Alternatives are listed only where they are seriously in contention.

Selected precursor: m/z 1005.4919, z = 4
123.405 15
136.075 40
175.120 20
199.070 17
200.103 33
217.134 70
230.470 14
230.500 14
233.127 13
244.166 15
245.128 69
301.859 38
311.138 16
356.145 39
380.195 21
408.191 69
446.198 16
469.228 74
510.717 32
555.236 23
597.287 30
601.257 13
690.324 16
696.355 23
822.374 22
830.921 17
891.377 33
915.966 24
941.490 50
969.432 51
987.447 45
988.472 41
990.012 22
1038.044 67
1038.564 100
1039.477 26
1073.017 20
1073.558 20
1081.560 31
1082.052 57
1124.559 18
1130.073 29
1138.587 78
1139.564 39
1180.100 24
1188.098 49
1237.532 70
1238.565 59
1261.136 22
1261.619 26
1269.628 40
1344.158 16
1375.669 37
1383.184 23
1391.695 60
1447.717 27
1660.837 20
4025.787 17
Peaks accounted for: 136.075 = Y immonium; 175.120 = y1; 233.127 = a2; 408.191 = internal PFY; 446.198 = internal NSPF; 822.374 = b9; 830.921 = y15^2; 891.377 = b10-H2O; 915.966 = y17^2; 1038.044 = y19^2; 1073.017 = y20-NH3^2; 1081.560 = y20^2; 1082.052 = y20^2 isotope; 1124.559 = y10; 1130.073 = y21-NH3^2; 1138.587 = y21^2; 1188.098 = y22^2; 1237.532 = b13; 1261.136 = y23-NH3^2; 1269.628 = y23^2; 1375.669 = y12; 1383.184 = y25-NH3^2; 1391.695 = y25^2; 1660.837 = y15
Candidates, best first: {"YPTAGSSSASEAQPFYVNSPFGLTLAHNGNLTNAHELR": 0.45, "YPTAGSSSASEAQPFYVNSPFGITLAHNGNLTNAHELR": 0.45}
Mass alone cannot separate the I and L versions.
Measured neutral mass: 4017.938 Da

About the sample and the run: Protease for the digest: trypsin. Tandem mass spectra were obtained on Q Exactive by means of HCD fragmentation.